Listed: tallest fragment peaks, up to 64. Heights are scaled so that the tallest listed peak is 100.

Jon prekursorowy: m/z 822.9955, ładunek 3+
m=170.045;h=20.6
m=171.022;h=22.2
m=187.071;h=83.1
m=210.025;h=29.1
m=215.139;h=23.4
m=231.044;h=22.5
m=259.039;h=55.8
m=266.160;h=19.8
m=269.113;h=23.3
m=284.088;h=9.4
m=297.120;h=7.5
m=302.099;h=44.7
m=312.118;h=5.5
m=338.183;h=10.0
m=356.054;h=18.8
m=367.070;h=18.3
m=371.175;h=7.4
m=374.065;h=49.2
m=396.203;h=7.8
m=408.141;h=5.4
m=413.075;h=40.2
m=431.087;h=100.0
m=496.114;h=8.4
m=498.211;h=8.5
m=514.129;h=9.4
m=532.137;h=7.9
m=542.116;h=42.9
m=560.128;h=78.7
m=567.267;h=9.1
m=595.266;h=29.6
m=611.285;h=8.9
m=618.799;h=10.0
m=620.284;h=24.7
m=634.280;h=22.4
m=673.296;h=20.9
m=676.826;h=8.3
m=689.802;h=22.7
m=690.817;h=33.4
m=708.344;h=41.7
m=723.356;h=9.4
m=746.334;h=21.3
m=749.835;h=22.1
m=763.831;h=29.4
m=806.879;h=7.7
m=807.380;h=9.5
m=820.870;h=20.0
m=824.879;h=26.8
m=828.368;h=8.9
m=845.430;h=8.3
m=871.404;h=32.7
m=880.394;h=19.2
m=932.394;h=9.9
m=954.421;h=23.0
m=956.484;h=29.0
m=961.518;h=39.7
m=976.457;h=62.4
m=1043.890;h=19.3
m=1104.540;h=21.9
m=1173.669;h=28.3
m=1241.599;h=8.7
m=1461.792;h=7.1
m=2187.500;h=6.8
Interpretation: C[+39.9949]DDGEMQYEDHKPIC[+57.0215]SHLYS
Confidence: uncertain, 40%
Other candidates: none
Assignments: 187.07 -> int(GE), 231.04 -> a2, 259.04 -> b2, 266.16 -> int(HK), 269.11 -> y2, 284.09 -> int(DGE-H2O), 302.10 -> int(DGE), 338.18 -> int(SHL), 356.05 -> b3-H2O, 371.18 -> int(PIC[+57.0215]), 374.07 -> b3, 408.14 -> int(YED), 413.08 -> b4-H2O, 431.09 -> b4, 498.21 -> int(IC[+57.0215]SH), 532.14 -> a5, 542.12 -> b5-H2O, 560.13 -> b5, 595.27 -> int(PIC[+57.0215]SH), 824.88 -> y13++, 880.39 -> y14-NH3++, 954.42 -> y15++, 976.46 -> y8, 1104.54 -> y9, 1241.60 -> y10

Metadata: The sample was taken from Salmo salar. Experimental condition: material: blood plasma. Proteins were subjected to digestion with trypsin. Mass spectrometer used: Q Exactive.